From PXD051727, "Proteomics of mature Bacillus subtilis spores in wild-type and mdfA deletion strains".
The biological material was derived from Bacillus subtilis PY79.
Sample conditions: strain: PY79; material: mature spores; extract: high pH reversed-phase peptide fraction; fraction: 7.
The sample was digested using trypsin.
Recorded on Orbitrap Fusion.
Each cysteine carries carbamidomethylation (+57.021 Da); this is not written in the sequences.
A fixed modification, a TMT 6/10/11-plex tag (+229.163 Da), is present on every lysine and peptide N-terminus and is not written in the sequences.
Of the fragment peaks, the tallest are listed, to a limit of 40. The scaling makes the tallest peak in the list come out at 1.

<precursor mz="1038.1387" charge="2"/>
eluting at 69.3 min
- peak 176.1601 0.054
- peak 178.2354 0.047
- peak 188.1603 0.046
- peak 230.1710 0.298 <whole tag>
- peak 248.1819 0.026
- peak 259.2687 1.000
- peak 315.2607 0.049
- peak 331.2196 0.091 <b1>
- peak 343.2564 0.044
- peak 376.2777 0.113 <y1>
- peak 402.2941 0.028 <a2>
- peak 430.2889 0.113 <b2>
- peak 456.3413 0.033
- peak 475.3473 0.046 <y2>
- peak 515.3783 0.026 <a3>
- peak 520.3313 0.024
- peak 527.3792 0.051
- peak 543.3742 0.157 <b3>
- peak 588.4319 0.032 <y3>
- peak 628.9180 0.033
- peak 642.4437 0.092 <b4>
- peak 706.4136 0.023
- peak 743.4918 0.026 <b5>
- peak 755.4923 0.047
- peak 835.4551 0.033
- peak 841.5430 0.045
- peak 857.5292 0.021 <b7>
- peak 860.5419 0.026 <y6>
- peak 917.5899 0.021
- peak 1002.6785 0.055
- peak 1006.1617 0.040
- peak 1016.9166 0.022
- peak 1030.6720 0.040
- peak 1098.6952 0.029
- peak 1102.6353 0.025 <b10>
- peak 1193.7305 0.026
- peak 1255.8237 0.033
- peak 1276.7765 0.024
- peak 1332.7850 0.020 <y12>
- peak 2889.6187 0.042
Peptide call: TVLVTGGTGSIGSQIVK (good)
Modifications: only the fixed ones | Molecular formula: C86[13C]8H165N21[15N]2O28 | Theoretical neutral mass: 2074.2403 Da | Precursor error: +10.8 ppm | Matched intensity: 37% | Bond coverage: 11 of 16 | Order not shown by the fragments: T8-S10, G12-Q14